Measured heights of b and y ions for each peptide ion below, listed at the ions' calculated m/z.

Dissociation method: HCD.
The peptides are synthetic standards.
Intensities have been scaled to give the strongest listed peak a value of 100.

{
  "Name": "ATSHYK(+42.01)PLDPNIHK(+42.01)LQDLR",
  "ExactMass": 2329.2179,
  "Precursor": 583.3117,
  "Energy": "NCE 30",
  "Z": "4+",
  "x": [1275.7168,1064.6211,1055.5156,951.5370,814.4781,800.9439,753.7342,752.4175,730.3519,720.0516,695.8755,644.3726,638.3621,589.8356,560.2463,534.2984,532.8142,531.2885,528.2615,476.2722,470.7480,425.9105,414.2060,403.2299,397.1830,365.6796,288.2030,175.1190,173.0921],
  "i": [2,2,5,18,10,33,7,7,47,8,24,9,100,7,8,9,1,6,5,6,2,9,18,2,1,19,42,4,4],
  "annotation": ["y_10","y_8","b_9","y_7","y_6","y_13 2+","y_18 3+","y_12 2+","b_6","y_17 3+","y_11 2+","y_5","y_10 2+","y_9 2+","b_5","y_13 3+","y_8 2+","y_4","b_9 2+","y_7 2+","b_8 2+","y_10 3+","b_7 2+","y_3","b_4","b_6 2+","y_2","y_1","b_2"]
}

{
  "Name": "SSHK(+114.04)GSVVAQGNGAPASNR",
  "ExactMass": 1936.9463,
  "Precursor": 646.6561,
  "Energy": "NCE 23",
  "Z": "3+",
  "x": [1095.5542,1042.5024,971.4653,967.4955,896.4584,843.4067,797.3900,786.3853,697.8422,672.3423,662.3236,633.8129,615.3209,576.7914,571.2891,548.2807,544.2838,521.7549,486.2363,484.2514,448.7329,422.2070,376.1939,312.1302,272.6455],
  "i": [6,7,9,15,20,42,9,13,73,24,17,18,11,18,5,36,100,11,11,21,11,4,4,3,15],
  "annotation": ["b_10","y_11","y_10","b_9","b_8","y_9","b_7","y_8","b_14 2+","y_7","b_13 2+","b_12 2+","y_6","b_11 2+","y_12 2+","b_10 2+","y_5","y_11 2+","y_10 2+","b_9 2+","b_8 2+","y_9 2+","y_3","b_3","y_5 2+"]
}

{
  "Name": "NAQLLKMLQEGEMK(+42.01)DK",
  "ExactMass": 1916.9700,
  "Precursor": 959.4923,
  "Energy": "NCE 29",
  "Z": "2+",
  "x": [1604.8386,1491.7545,1378.6705,1250.5756,1119.5350,1040.5922,1006.4510,912.5335,902.4708,878.3924,866.9523,802.9230,799.4495,749.3498,746.3809,689.8389,563.2858,540.3140,432.2453,427.2299,314.1459,262.1397,186.0873,147.1128],
  "i": [24,34,80,84,56,9,37,30,8,32,25,8,34,40,14,9,45,45,31,83,100,13,9,34],
  "annotation": ["y_13","y_12","y_11","y_10","y_9","b_9","y_8","b_8","y_15 2+","y_7","y_14 2+","y_13 2+","b_7","y_6","y_12 2+","y_11 2+","y_4","b_5","y_3","b_4","b_3","y_2","b_2","y_1"]
}

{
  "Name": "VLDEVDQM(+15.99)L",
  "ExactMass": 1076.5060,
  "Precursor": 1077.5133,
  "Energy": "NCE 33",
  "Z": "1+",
  "x": [946.4186,799.3832,671.3246,621.2913,556.2977,522.2228,457.2293,407.1959,328.1867,279.1373,213.1598,132.1019],
  "i": [3,11,18,4,20,9,100,13,77,77,36,3],
  "annotation": ["b_8","b_7","b_6","y_5","b_5","y_4","b_4","y_3","b_3","y_2","b_2","y_1"]
}

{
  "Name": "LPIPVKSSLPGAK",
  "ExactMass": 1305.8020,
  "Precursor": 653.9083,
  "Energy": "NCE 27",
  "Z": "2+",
  "x": [1160.7037,1096.6725,983.5884,935.5924,886.5356,787.4672,659.3723,597.3663,548.8398,492.2979,421.2809,394.2372,372.2242,330.1898,324.2282,211.1441,147.1128],
  "i": [2,12,100,9,8,8,9,21,16,67,1,1,19,3,27,36,6],
  "annotation": ["b_12","y_11","y_10","b_9","y_9","y_8","y_7","y_12 2+","y_11 2+","y_10 2+","b_4","y_8 2+","y_4","y_7 2+","b_3","b_2","y_1"]
}

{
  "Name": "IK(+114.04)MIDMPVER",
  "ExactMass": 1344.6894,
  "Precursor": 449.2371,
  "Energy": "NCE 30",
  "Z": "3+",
  "x": [846.4212,746.3502,715.3807,631.3232,600.3538,500.2827,487.2697,403.2299,358.1940,356.2292,316.1653,304.1616,250.6450,175.1190],
  "i": [4,4,24,6,4,100,11,25,2,8,1,9,37,11],
  "annotation": ["b_6","y_6","b_5","y_5","b_4","y_4","b_3","y_3","b_5 2+","b_2","y_5 2+","y_2","y_4 2+","y_1"]
}

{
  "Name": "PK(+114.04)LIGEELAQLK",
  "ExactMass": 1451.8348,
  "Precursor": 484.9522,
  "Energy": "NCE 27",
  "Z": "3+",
  "x": [994.5568,887.4833,881.4727,830.4618,752.4301,701.4192,623.3875,572.3766,566.3660,533.3006,497.7820,459.2926,453.2820,441.2400,388.2554,376.7187,351.2133,340.1979,312.1974,286.6920,260.1969,230.1499,147.1128],
  "i": [1,6,42,4,41,43,37,70,42,1,2,100,19,10,15,9,1,7,3,13,21,1,8],
  "annotation": ["b_8","y_8","b_7","y_7","b_6","y_6","b_5","y_5","b_4","b_9 2+","b_8 2+","y_4","b_3","b_7 2+","y_3","b_6 2+","y_6 2+","b_2","b_5 2+","y_5 2+","y_2","y_4 2+","y_1"]
}

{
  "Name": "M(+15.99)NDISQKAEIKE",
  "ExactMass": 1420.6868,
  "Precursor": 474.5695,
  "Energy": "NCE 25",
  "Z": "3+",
  "x": [1146.5459,1033.4619,932.5048,717.4141,705.2872,637.8329,589.3192,580.8115,577.2286,573.7766,523.2980,518.2820,517.2346,490.1966,466.7560,452.7133,423.2400,417.1947,389.2395,377.1125,359.2107,295.1632,276.1554,262.0856,148.0604],
  "i": [2,4,3,7,2,34,21,47,2,2,45,12,8,8,100,4,8,3,19,17,14,3,17,15,33],
  "annotation": ["b_10","b_9","y_8","y_6","b_6","y_11 2+","y_5","y_10 2+","b_5","b_10 2+","y_9 2+","y_4","b_9 2+","b_4","y_8 2+","b_8 2+","y_7 2+","b_7 2+","y_3","b_3","y_6 2+","y_5 2+","y_2","b_2","y_1"]
}